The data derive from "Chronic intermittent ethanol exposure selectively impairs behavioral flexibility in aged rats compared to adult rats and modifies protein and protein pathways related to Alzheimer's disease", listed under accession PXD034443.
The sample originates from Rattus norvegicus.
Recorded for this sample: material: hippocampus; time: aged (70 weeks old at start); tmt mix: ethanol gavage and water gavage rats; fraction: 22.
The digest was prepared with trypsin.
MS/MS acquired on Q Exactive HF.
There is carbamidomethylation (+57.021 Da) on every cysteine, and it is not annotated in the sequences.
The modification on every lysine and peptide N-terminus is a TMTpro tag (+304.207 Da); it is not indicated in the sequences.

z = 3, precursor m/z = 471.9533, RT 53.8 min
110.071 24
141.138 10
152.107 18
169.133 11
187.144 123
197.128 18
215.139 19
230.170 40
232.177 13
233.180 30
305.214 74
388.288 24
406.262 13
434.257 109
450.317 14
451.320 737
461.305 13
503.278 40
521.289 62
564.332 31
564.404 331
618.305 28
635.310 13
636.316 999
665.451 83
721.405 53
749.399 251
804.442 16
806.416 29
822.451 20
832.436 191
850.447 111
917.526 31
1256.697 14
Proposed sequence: ESDLTLK
Estimated probability: 99%
Other possibilities: -
Modified residues: only the fixed ones; Molecular formula: C50[13C]14H110N10[15N]4O20; Intensity explained: 91%; Cleavages seen: 6 of 6; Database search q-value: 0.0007; Precursor neutral mass: 1412.838 Da
Ions assigned: 451.320 y1, 564.404 y2, 665.451 y3, 434.257 b1, 521.289 b2, 636.316 b3, 749.399 b4, 850.447 b5, 503.278 b2-H2O, 618.305 b3-H2O, 832.436 b5-H2O, 406.262 a1, 721.405 a4, 822.451 a5, 187.144 int(LT-CO), 197.128 int(LT-H2O), 215.139 int(LT), 305.214 cleaved tag